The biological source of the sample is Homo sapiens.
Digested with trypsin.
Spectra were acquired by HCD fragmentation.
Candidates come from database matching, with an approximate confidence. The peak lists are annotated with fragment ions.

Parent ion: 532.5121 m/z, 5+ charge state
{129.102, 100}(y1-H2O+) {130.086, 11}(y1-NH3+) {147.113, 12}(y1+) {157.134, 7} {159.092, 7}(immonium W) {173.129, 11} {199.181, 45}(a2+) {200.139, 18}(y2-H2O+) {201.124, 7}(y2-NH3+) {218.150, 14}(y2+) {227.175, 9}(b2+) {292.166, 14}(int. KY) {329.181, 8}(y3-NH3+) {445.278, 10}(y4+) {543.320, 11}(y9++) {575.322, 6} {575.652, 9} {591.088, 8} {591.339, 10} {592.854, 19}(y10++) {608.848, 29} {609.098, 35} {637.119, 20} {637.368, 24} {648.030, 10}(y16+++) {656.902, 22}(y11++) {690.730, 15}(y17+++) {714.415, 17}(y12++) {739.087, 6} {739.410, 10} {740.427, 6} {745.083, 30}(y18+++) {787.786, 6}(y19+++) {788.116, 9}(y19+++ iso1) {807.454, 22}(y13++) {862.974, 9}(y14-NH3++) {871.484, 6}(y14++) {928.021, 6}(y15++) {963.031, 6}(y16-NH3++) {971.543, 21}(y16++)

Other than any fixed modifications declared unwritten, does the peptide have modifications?
None to report.

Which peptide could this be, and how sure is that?
LLAKYKSLQWDKVLRLEEVQAK (prob. 0.99)

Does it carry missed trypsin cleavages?
The sequence shows 4: after K4, K6, K12 and R15.

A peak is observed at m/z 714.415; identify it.
mz=714.415; ion=y12++; description=the last 12 residues (DKVLRLEEVQAK), charge 2+

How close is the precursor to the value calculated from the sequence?
With a calculated m/z of 532.5126, the error comes to -1.0 ppm.